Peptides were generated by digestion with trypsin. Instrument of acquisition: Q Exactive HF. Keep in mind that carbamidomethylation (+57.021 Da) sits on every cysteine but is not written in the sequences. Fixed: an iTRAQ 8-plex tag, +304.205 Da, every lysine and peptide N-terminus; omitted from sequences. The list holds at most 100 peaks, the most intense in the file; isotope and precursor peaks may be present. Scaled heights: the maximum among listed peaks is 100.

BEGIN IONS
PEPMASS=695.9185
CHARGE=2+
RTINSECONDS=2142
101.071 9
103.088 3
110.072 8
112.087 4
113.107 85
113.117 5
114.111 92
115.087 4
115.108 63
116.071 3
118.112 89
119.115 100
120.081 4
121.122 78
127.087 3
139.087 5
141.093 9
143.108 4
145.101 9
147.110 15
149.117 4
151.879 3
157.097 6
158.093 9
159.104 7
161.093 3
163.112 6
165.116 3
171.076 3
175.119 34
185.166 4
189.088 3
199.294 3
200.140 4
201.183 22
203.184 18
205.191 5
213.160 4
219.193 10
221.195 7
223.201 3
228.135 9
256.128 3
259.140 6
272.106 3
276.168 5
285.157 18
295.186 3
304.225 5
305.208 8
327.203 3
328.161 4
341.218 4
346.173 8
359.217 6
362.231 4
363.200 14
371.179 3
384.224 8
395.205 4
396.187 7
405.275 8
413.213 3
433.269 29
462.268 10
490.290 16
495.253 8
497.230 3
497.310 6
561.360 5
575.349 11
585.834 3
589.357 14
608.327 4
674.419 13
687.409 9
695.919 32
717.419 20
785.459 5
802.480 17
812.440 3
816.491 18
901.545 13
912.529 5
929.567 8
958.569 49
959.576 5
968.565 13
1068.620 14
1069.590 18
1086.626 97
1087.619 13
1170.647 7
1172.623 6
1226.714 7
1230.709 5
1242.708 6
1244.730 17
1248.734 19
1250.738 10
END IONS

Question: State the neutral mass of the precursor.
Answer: That works out to 1389.822 Da: (m/z − 1.00728) × 2.

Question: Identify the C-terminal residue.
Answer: R (arginine).

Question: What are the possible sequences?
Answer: {"QGVQVLVSTR": "confident"}

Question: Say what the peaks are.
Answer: 101.071: immonium Q, 112.087: immonium R-NH3, 113.107: reporter, 113.117: reporter, 114.111: reporter, 115.108: reporter, 118.112: reporter, 119.115: reporter, 121.122: reporter, 158.093: y1-NH3, 175.119: y1, 259.140: y2-NH3, 276.168: y2, 285.157: internal-GVQ, 327.203: internal-VQV, 341.218: internal-QVL, 346.173: y3-NH3, 363.200: y3, 384.224: internal-GVQV, 405.275: a1, 433.269: b1, 462.268: y4, 490.290: b2, 561.360: a3, 575.349: y5, 589.357: b3, 674.419: y6, 687.409: precursor-NH3(2+), 695.919: precursor(2+), 717.419: b4, 785.459: y7-NH3, 802.480: y7, 816.491: b5, 901.545: y8, 912.529: b6-NH3, 929.567: b6, 958.569: y9, 959.576: y9+i